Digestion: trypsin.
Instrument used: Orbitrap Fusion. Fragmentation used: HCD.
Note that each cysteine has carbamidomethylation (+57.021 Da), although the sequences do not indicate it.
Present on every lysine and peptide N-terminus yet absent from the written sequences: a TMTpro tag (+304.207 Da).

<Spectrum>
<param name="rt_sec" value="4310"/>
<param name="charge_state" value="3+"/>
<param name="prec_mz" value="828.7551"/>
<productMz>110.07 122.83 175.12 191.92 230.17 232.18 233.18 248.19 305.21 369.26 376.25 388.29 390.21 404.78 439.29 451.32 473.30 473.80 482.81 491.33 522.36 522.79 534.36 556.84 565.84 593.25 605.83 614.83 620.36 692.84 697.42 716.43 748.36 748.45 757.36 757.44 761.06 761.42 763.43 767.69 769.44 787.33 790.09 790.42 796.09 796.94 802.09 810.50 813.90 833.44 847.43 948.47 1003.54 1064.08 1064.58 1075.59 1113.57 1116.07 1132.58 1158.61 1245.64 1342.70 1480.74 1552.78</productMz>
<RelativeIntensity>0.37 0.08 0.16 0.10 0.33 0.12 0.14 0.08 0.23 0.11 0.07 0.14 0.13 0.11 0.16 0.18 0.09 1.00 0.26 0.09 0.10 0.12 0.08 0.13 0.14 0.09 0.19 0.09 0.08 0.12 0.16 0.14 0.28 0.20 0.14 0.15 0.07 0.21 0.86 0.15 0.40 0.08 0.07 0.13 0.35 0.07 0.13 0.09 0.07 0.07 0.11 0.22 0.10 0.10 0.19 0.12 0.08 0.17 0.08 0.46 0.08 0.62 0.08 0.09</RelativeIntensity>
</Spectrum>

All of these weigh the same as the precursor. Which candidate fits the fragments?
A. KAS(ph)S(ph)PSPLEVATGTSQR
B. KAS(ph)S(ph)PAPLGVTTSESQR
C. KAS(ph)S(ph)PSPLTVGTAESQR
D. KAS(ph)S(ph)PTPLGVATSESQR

(C)
The matched b and y ions number 8 for A, 6 for B, 10 for C and 6 for D.

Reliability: confident
Interpreted peaks: 1342.70 is y13, 1158.61 is y11, 796.09 is precursor-H3PO4+++, 748.36 is y7, 305.21 is cleaved tag, 948.47 is y9, 439.29 is b3-H3PO4++, 175.12 is y1, 390.21 is y3, 522.79 is b4-H3PO4++, 847.43 is y8, 404.78 is b2++, 369.26 is b1++, 614.83 is b6-H3PO4++, 1245.64 is y12